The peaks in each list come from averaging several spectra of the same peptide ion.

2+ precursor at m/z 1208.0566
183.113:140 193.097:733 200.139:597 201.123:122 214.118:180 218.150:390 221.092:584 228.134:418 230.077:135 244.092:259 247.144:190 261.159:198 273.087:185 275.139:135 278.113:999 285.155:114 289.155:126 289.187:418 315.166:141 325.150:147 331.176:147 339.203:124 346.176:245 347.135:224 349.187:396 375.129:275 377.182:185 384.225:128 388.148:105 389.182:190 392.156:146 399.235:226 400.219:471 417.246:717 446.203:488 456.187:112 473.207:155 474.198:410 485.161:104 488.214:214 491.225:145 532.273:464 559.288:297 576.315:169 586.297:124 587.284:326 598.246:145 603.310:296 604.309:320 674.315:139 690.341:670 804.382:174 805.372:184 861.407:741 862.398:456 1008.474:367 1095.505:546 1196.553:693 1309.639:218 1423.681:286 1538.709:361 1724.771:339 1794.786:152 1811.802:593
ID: GYGVNISGEN(deam)NITSFGNSADQAAK (strong, 90%) / GYGVNISGENN(deam)ITSFGNSADQAAK (very weak, 10%)
PTMs: deamidation on N10
Molecular formula: C101H155N29O40
Intensity explained: 78%
Cleavages seen: 20 of 23
Marked peaks (first sequence): a2+ = 193.097; y2-H2O+ = 200.139; y2-NH3+ = 201.123; int(VN) = 214.118; y2+ = 218.150; b2+ = 221.092; int(NI) = 228.134; int(N(deam)N) = 230.077; int(DQ) = 244.092; b3+ = 278.113; y3+ = 289.187; int(NIS) = 315.166; a4+ = 349.187; b4+ = 377.182; int(GVNI) = 384.225; int(NSAD) = 388.148; y4-H2O+ = 399.235; y4-NH3+ = 400.219; y4+ = 417.246; b5-NH3+ = 474.198; b5+ = 491.225; y5+ = 532.273; a6+ = 576.315; b6-H2O+ = 586.297; b6-NH3+ = 587.284; y6+ = 603.310; b6+ = 604.309; b7-NH3+ = 674.315; y7+ = 690.341; y8+ = 804.382; y9+ = 861.407; y9+ iso1 = 862.398; y10+ = 1008.474; y11+ = 1095.505; y12+ = 1196.553; y13+ = 1309.639; y14+ = 1423.681; y15+ = 1538.709; y17+ = 1724.771; b18-H2O+ = 1794.786; y18+ = 1811.802

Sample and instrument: The sample comes from Escherichia coli. Fragmented using HCD.